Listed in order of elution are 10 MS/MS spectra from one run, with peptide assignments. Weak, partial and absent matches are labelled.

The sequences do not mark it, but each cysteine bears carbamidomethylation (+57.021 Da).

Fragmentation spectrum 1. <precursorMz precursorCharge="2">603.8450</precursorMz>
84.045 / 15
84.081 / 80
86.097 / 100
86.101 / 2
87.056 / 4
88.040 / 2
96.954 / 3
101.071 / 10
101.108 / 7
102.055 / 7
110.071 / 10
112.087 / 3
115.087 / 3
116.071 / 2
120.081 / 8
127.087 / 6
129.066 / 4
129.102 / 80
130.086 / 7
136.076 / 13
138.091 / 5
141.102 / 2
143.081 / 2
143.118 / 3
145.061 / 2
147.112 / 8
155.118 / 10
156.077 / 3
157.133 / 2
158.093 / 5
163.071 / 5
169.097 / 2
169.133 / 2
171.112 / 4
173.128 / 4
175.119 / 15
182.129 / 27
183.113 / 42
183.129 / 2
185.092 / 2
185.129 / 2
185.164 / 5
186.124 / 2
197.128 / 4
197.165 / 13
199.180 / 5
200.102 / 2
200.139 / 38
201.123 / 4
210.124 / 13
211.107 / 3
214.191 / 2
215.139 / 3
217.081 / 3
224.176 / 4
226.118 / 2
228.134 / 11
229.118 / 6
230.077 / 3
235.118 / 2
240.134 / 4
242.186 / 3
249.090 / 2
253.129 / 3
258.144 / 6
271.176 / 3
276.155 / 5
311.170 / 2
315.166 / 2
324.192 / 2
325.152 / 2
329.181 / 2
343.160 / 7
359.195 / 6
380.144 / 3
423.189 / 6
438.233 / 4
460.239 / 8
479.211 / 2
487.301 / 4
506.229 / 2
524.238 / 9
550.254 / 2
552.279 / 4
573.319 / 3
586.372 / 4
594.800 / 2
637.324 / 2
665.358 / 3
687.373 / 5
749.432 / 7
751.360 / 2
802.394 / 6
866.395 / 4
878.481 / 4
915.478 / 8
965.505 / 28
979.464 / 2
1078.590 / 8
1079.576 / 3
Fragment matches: 175.119 y1 +R | 487.301 y4 +AQL | 586.372 y5 +V | 749.432 y6 +Y | 878.481 y7 +E | 965.505 y8 +S | 1078.590 y9 +I | 242.186 b2 +KI | 311.170 b5^2 +SEY | 460.239 b8^2 +VAQ | 158.093 y1-NH3 | 271.176 y2-NH3 | 224.176 b2-H2O | 101.108 a1 | 214.191 a2 | 380.144 int(SEY) | 479.211 int(SEYV) | 84.045 Imm-E-H2O | 84.081 Imm-K-NH3 | 86.097 Imm-L/I | 101.071 Imm-Q | 102.055 Imm-E | 112.087 Imm-R-NH3 | 136.076 Imm-Y
Hits:
1) KISEYVAQLR (confident)
Mods: none | Precursor neutral mass: 1205.675 Da | Residues the ladder does not order: A7-Q8
Likely interfering peptide: QVLDNLTM[Oxidation]EK/2 at m/z 603.81, with 147.112 y1 | 228.134 b2 | 276.155 y2 | 423.189 y3 | 524.238 y4 | 637.324 y5 | 866.395 y7

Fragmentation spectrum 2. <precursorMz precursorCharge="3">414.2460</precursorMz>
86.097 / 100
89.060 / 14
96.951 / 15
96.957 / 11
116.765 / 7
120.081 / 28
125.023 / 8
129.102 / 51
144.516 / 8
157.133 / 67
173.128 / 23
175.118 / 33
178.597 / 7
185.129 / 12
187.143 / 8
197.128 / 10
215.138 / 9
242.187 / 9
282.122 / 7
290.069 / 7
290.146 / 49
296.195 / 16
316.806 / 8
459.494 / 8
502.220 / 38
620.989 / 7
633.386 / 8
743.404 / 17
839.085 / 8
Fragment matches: none
Hits: unknown
Precursor neutral mass: 1239.716 Da

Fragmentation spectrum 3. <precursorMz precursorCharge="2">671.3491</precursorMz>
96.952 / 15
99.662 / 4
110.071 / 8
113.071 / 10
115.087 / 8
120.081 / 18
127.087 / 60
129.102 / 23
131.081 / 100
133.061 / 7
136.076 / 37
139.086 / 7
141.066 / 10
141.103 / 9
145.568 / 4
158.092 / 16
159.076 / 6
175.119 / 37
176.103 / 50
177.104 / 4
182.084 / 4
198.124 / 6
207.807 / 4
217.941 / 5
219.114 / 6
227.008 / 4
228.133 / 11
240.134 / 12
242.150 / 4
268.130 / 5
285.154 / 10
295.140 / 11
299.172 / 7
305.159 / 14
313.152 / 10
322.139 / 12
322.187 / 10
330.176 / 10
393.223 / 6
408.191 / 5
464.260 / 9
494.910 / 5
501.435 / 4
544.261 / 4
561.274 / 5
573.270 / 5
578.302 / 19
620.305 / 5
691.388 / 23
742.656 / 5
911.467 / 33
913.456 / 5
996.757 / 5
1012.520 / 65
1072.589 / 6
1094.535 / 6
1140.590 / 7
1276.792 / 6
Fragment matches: none
Hits: no confident match
Precursor neutral mass: 1340.684 Da

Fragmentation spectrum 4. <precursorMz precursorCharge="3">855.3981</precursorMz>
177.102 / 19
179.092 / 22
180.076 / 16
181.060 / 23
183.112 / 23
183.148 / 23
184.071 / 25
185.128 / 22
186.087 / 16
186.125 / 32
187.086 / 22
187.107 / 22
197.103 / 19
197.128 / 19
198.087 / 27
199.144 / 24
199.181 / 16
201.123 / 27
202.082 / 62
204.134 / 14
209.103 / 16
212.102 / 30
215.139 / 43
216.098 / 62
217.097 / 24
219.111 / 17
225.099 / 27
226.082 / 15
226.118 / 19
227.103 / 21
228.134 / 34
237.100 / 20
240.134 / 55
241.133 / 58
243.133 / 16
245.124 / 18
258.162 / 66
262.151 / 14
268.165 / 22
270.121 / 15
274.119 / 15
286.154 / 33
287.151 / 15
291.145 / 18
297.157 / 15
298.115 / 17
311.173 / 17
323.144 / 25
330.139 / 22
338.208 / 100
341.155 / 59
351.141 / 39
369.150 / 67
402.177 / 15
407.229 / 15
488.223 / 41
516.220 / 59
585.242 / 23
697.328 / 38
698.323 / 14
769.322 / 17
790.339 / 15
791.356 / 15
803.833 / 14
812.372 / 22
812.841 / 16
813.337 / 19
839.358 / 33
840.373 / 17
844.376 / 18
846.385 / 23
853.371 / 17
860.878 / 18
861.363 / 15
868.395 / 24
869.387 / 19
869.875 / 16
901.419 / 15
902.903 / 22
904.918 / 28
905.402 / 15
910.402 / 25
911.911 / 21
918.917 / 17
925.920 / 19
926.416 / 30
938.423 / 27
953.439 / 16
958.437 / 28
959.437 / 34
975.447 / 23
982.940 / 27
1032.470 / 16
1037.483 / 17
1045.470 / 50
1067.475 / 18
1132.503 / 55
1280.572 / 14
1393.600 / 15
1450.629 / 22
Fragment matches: none
Hits: none found
Precursor neutral mass: 2563.172 Da
Some peaks fit a peptide that may have been co-isolated: GSLGGGFSSGGFSGGSFSR/2 at m/z 854.39, with 262.151 y2 | 697.328 y7 | 901.419 y9 | 958.437 y10 | 1045.470 y11 | 1132.503 y12 | 1450.629 y16

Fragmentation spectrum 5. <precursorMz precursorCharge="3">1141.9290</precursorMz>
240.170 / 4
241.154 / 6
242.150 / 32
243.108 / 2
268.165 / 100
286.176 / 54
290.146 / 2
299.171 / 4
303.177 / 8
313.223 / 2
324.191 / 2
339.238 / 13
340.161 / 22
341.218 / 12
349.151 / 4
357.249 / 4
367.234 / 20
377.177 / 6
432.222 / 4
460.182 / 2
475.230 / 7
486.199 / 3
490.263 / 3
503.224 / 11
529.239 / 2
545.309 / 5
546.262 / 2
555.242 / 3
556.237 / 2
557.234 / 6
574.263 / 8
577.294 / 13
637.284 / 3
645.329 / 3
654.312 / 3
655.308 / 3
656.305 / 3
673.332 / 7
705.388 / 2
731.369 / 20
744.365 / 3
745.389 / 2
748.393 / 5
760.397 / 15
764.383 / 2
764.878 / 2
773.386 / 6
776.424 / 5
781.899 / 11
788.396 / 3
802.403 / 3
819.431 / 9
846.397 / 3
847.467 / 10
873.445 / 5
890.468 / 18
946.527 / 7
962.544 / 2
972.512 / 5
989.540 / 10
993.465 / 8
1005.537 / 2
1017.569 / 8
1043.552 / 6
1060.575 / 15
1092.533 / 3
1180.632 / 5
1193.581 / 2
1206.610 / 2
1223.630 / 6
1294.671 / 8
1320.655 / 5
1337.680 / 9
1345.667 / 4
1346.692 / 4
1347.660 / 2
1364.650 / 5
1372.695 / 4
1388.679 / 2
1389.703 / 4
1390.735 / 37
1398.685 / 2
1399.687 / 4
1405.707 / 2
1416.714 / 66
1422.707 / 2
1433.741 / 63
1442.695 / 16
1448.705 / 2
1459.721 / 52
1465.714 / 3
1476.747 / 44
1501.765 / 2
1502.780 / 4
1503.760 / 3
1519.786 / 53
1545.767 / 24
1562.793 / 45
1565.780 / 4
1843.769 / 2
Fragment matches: none
Hits: unknown
Precursor neutral mass: 3422.765 Da

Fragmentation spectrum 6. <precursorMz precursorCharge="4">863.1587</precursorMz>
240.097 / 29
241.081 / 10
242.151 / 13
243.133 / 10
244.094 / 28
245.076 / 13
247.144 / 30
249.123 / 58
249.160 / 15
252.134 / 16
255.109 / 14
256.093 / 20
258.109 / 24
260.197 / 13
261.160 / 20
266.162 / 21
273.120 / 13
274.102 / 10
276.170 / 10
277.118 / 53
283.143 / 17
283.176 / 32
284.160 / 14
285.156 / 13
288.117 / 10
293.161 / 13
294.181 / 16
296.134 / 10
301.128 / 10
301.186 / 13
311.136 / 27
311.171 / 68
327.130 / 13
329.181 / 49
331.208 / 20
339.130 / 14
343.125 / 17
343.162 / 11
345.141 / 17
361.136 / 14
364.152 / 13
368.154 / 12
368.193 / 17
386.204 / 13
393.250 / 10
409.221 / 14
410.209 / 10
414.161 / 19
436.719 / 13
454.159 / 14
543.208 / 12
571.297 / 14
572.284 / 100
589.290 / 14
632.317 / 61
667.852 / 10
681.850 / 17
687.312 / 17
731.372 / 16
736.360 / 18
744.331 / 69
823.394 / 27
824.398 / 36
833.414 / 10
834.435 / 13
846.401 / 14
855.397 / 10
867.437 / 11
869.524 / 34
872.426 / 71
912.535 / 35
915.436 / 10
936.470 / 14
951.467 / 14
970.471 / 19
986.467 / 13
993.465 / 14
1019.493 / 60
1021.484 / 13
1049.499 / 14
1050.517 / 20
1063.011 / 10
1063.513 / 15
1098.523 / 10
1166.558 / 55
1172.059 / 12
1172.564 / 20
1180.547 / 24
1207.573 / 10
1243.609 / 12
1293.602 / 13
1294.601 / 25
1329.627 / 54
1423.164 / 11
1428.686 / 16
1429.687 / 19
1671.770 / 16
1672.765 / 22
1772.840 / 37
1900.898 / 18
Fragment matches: 409.221 y3 +YAR | 572.284 y4 +Y | 687.312 y5 +D | 744.331 y6 +G | 872.426 y7 +K | 436.719 y7^2 | 1019.493 y8 +F | 1166.558 y9 +F | 1329.627 y10 +Y | 1428.686 y11 +V | 1671.770 y13 +NE | 1772.840 y14 +T | 1900.898 y15 +K | 1063.011 y17^2 +SH | 1098.523 y18^2 +A | 1172.059 y19^2 +F | 1207.573 y20^2 +A | 1423.164 y25^2 | 329.181 b3 +NTI | 364.152 y6-NH3^2 | 855.397 y7-NH3 | 311.171 b3-H2O | 301.186 a3 | 256.093 int(ESG-H2O) | 258.109 int(DAA) | 274.102 int(ESG) | 288.117 int(TDA) | 296.134 int(ASH) | 327.130 int(TNE-H2O) | 343.162 int(NEV) | 345.141 int(TNE) | 361.136 int(SGTD) | 410.209 int(VYF) | 1063.513 y17^2 iso1 | 1172.564 y19^2 iso1 | 1429.687 y11 iso1 | 1672.765 y13 iso1
Hits:
1) NTIFESGTDAAFASHKTNEVYFFKGDYYAR (confident)
Mods: none | Precursor neutral mass: 3448.606 Da | Residues the ladder does not order: N1-I3, F4-E5, S6-A10, S14-H15, N18-E19, Y28-R30

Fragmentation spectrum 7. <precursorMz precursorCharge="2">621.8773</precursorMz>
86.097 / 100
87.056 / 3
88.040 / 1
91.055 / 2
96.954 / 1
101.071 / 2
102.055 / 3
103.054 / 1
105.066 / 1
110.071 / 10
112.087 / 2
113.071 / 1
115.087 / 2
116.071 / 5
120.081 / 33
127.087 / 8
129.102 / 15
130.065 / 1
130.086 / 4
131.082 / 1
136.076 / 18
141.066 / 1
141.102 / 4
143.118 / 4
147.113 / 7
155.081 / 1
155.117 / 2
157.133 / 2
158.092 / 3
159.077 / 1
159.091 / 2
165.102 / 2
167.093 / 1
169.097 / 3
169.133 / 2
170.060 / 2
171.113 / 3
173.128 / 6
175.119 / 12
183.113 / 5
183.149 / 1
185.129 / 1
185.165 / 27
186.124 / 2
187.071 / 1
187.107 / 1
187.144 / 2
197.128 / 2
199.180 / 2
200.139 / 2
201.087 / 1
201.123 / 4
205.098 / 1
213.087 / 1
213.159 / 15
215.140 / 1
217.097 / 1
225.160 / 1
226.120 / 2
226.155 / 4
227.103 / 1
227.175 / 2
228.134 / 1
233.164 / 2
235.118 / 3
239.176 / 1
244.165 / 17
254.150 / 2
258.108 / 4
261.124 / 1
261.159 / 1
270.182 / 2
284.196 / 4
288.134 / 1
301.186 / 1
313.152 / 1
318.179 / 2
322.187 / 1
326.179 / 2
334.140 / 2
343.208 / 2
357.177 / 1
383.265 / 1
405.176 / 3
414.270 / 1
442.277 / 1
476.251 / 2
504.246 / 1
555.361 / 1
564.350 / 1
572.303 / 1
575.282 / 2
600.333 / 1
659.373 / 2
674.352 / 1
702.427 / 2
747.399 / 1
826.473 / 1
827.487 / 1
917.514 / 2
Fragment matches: 147.113 y1 +K | 244.165 y2 +P | 414.270 y4 +AV | 600.333 y6 +GE | 747.399 y7 +F | 917.514 y9 +GL | 213.159 b2 +IV | 383.265 b4 +IG | 129.102 y1-H2O | 130.086 y1-NH3 | 226.155 y2-H2O | 185.165 a2 | 143.118 int(IG-CO) | 159.077 int(GE-CO) | 169.133 int(VP-CO) | 171.113 int(IG) | 187.071 int(GE) | 197.128 int(VP) | 201.087 int(EA) | 205.098 int(FG) | 233.164 int(LF-CO) | 258.108 int(GEA) | 261.159 int(LF) | 270.182 int(VIG) | 284.196 int(IGL) | 318.179 int(GLF) | 334.140 int(FGE) | 357.177 int(GEAV) | 405.176 int(FGEA) | 86.097 Imm-L/I | 102.055 Imm-E | 120.081 Imm-F
Hits:
1) IVIGLFGEAVPK (confident)
Mods: none | Precursor neutral mass: 1241.740 Da | Residues the ladder does not order: I1-V2, G7-E8, A9-V10

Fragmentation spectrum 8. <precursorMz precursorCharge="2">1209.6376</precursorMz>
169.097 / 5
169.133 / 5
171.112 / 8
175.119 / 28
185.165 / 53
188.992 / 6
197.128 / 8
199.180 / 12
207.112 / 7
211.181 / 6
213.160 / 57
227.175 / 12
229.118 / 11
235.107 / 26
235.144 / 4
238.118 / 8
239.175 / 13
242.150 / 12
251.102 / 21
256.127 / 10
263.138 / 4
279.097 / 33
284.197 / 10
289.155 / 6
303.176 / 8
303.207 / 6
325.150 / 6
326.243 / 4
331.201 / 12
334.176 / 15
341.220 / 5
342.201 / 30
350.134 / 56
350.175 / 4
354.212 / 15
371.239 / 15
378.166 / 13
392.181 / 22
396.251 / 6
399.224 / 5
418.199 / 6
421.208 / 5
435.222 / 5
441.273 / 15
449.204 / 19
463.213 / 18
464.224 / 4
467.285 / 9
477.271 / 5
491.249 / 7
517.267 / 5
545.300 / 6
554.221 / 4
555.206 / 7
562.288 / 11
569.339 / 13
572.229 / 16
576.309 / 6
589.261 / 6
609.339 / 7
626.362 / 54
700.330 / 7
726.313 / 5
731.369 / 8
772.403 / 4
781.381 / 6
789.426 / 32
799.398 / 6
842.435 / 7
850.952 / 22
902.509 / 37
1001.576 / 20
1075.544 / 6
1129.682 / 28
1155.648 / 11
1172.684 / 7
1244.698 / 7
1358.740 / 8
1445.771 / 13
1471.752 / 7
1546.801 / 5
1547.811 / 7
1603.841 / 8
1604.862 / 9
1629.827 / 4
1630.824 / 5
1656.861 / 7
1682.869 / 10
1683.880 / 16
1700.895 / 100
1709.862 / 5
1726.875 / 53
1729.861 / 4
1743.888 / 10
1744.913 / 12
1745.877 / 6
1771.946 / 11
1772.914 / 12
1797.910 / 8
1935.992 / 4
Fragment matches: none
Hits: not identified
Precursor neutral mass: 2417.261 Da

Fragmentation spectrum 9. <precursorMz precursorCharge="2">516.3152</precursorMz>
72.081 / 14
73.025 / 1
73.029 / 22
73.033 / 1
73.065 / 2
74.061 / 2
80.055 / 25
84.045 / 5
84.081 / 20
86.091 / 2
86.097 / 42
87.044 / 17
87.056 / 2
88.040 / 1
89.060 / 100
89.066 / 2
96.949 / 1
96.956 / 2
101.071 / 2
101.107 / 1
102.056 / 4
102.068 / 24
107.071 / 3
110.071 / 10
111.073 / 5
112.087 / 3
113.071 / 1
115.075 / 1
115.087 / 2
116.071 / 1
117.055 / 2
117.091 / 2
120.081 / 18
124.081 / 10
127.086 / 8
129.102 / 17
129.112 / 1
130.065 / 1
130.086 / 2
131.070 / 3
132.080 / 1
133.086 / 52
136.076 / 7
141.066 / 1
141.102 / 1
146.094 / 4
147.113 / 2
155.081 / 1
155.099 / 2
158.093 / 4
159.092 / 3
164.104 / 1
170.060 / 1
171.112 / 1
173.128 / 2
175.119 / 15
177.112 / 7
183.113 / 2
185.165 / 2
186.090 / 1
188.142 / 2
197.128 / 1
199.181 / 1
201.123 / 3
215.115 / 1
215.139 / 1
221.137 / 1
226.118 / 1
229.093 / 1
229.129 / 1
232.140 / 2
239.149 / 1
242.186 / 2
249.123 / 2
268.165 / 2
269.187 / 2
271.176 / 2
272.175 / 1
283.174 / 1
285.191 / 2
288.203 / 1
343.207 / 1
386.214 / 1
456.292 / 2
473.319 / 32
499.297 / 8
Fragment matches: none
Hits: unidentified
Precursor neutral mass: 1030.616 Da

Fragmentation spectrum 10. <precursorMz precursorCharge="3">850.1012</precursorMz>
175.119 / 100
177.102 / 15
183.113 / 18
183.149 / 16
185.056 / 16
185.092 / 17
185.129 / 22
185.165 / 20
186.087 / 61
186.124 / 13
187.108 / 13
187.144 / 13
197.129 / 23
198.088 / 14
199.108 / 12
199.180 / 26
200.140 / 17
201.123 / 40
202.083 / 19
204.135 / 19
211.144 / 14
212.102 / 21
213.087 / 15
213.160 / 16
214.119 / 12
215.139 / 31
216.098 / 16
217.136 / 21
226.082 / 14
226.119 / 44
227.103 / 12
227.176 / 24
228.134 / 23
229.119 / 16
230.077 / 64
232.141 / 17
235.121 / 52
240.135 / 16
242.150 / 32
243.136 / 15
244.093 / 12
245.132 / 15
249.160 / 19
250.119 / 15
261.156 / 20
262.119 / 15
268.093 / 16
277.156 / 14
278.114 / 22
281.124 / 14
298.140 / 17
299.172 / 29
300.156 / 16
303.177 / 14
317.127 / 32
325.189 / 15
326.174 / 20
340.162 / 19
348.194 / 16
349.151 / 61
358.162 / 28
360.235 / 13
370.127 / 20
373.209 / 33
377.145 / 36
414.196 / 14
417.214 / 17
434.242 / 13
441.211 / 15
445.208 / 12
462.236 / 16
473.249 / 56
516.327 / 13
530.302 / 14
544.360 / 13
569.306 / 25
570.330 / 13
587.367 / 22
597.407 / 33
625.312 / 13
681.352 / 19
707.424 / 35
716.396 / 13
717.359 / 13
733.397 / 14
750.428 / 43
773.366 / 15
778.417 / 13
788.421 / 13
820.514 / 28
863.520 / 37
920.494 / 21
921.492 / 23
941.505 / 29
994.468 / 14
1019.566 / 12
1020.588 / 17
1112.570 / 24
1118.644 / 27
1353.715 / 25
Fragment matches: 373.209 y3 +PEK | 187.108 y3^2 | 716.396 y6 +NTK | 941.505 y8 +PQ | 1112.570 y10 +GN | 1353.715 y13 +GAL | 230.077 b3 +DGG | 377.145 b4 +F | 242.150 y4-H2O^2 | 202.083 a3 | 349.151 a4
Hits:
1) DGGFMILANYIGALGNPQNTKPEK (possible)
Precursor neutral mass: 2547.282 Da

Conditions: The protease here was trypsin. Which fragmentation method? HCD.